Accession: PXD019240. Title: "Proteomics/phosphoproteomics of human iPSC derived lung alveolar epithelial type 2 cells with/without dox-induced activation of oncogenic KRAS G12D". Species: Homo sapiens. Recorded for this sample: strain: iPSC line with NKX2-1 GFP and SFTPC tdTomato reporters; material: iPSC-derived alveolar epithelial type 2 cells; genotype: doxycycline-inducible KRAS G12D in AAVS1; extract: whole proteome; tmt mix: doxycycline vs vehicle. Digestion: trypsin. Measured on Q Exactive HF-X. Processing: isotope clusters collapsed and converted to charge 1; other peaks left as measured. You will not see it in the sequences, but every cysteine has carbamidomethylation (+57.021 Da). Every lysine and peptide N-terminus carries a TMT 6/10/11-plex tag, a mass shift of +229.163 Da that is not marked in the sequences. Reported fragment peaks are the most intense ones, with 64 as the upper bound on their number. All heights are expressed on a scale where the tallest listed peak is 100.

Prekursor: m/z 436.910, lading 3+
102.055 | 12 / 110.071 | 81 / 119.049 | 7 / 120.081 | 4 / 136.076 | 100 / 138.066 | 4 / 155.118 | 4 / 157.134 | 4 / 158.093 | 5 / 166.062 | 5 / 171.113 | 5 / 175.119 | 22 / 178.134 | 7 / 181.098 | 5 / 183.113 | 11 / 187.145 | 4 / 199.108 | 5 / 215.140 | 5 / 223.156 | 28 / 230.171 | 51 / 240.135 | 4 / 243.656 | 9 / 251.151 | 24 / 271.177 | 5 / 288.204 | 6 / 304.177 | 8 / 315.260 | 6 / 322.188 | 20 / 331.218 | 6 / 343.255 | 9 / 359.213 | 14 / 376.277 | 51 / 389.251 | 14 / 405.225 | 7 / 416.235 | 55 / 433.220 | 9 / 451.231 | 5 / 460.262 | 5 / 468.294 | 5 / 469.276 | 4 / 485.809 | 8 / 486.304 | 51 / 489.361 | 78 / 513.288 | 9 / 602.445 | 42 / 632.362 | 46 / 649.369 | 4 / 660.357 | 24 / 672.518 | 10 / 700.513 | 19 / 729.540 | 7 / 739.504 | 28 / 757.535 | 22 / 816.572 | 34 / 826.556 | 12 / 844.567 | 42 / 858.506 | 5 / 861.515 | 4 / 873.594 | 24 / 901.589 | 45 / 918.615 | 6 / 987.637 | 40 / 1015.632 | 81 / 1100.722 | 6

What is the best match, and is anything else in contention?
EGPFYPTLR
Certainty: secure

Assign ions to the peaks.
102.055,imm E
120.081,imm F
136.076,imm Y
158.093,y1-NH3
175.119,y1
230.171,tag ion
243.656,y4(2+)
271.177,y2-NH3
288.204,y2
331.218,a1
359.213,b1
389.251,y3
416.235,b2
468.294,y4-H2O
469.276,y4-NH3
486.304,y4
513.288,b3
632.362,a4
649.369,y5
660.357,b4

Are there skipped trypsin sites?
None present.

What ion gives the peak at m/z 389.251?
Peak at m/z 389.251, assigned y3: the last 3 residues (TLR), charge 1+.

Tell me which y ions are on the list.
y1, y2, y3, y4 and y5.